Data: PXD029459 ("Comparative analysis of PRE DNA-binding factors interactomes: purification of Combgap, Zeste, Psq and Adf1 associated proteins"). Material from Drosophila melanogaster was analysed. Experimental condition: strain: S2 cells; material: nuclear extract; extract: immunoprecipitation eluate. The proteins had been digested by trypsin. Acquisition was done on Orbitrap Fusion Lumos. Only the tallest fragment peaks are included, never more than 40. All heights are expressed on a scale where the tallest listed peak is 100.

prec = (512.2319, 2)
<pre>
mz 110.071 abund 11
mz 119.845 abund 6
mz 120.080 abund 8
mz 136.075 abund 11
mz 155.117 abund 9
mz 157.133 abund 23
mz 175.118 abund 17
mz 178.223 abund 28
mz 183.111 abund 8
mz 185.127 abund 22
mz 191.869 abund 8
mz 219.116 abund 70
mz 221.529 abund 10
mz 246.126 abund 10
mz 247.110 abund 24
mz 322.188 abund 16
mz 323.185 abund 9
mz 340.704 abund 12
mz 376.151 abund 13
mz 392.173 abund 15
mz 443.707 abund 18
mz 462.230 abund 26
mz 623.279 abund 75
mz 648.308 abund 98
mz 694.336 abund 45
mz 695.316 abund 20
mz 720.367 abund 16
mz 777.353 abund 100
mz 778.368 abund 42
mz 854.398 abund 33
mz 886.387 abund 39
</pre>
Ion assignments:
y1	175.12
y4	462.23
y5	648.31
y6	777.35
b2	247.11
b3	376.15
b2-CH4SO	183.11
a2	219.12
Possible sequences:
#1 M[Oxidation]VEWTADR (prob. 0.99)
Formula: C43H66N12O15S | Matched intensity: 42% | Bond coverage: 4 of 7 | Protein's organism: Drosophila melanogaster | Precursor neutral mass: 1022.449 Da | Residues whose order the peaks leave open: M1-V2, T5-D7